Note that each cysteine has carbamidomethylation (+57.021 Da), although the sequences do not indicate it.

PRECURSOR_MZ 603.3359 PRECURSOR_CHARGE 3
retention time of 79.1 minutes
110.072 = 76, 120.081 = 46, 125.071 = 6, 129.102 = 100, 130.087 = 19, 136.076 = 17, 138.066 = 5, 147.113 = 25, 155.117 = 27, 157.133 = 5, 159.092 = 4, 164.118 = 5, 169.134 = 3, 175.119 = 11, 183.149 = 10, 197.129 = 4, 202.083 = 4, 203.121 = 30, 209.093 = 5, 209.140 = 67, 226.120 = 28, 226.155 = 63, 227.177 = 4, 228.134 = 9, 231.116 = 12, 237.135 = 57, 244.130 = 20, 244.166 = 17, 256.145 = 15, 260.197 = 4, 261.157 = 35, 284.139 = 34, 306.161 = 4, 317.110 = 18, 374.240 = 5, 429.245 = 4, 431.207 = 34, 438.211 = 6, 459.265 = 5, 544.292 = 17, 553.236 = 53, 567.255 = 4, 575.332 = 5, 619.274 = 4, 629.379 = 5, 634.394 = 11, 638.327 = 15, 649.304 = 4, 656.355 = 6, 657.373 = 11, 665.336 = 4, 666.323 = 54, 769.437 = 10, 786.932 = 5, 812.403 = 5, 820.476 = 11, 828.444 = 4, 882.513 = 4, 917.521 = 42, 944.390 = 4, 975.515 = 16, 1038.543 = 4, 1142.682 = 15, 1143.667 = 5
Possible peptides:
#1 HVSNDLPKPWFLLNK (confidence 99%)
Error: +4.3 ppm | Share of listed intensity explained: 78% | Neutral mass: 1806.986 Da
Explained peaks: 147.113 is y1, 261.157 is y2, 374.240 is y3, 244.166 is y4²⁺, 634.394 is y5, 820.476 is y6, 917.521 is y7, 459.265 is y7²⁺, 1142.682 is y9, 237.135 is b2, 438.211 is b4, 553.236 is b5, 666.323 is b6, 129.102 is y1-H2O, 130.087 is y1-NH3, 244.130 is y2-NH3, 209.140 is a2, 638.327 is a6, 202.083 is int. SN, 226.155 is int. PK, 227.177 is int. LL, 228.134 is int. LN, 256.145 is int. PW-CO, 284.139 is int. PW, 317.110 is int. SND, 431.207 is int. PWF, 544.292 is int. PWFL, 656.355 is int. PKPWF, 657.373 is int. PWFLL, 769.437 is int. PKPWFL, 110.072 is immonium H, 120.081 is immonium F, 159.092 is immonium W

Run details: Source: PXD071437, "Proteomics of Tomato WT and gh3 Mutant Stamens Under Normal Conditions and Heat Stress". The sample derives from Solanum lycopersicum. The digesting enzyme was trypsin. Recorded on Q Exactive.